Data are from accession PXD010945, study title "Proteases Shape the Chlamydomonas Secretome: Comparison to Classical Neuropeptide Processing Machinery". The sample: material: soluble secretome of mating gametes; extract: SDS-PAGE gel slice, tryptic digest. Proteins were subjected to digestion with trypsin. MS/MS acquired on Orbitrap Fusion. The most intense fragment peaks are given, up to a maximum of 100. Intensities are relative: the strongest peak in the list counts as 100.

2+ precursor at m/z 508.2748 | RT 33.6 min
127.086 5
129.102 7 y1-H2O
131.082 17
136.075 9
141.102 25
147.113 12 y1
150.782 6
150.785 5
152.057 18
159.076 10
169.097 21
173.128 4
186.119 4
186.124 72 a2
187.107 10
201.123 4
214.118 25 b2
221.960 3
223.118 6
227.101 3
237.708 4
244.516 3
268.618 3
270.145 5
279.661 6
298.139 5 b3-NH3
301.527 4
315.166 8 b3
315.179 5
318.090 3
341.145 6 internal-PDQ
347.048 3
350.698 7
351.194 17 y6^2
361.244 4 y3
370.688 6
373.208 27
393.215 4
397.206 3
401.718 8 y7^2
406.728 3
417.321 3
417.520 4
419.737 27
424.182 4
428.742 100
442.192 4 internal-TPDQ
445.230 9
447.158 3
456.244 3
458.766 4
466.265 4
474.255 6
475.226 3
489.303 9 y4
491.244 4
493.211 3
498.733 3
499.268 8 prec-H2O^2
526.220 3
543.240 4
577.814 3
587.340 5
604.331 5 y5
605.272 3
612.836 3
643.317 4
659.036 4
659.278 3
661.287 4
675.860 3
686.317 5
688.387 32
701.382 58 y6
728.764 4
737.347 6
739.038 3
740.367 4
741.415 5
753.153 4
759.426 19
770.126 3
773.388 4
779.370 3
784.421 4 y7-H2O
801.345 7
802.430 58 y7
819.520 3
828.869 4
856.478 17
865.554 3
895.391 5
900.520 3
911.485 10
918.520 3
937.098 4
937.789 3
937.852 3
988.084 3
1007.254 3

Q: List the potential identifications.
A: {"NVTPDQTLK": "99%"}

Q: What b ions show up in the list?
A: b2 and b3.

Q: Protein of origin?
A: Uncharacterized protein (CHLRE_17g705000v5, A8IPQ9), residues 68 to 76.

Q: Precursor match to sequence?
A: We calculate m/z 508.2746, so the error is +0.5 ppm.

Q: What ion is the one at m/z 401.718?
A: m/z 401.718 = y7^2; the last 7 residues (TPDQTLK), charge 2+.